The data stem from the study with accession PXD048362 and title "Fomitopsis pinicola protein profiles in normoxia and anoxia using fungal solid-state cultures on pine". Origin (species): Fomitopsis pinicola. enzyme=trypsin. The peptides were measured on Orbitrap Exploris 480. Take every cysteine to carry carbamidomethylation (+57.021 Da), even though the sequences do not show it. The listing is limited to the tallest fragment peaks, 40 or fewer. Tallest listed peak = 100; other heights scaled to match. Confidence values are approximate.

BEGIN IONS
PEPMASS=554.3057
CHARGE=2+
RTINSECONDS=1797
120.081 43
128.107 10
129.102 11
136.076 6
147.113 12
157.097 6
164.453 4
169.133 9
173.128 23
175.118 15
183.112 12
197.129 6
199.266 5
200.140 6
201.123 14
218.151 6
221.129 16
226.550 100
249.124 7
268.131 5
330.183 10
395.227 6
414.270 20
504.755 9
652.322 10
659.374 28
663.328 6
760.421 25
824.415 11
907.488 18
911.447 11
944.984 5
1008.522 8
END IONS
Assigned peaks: 147.113 = y1, 218.151 = y2, 414.270 = y4, 659.374 = y7, 760.421 = y8, 907.488 = y9, 1008.522 = y10, 201.123 = b2, 129.102 = y1-H2O, 200.140 = y2-H2O, 183.112 = b2-H2O, 330.183 = b3-H2O, 173.128 = a2, 169.133 = internal PV-CO, 197.129 = internal PV, 221.129 = internal TF-CO, 249.124 = internal TF, 120.081 = F immonium
Putative IDs:
#1 VTFTGSTPVAK (prob. 99%)
Formula: C50H82N12O16; Calculated monoisotopic mass: 1106.5972 Da; Intensity explained: 57%; Bonds covered: 7 of 10; Observed mass: 1106.597 Da; Residues the ladder does not order: G5-T7, P8-V9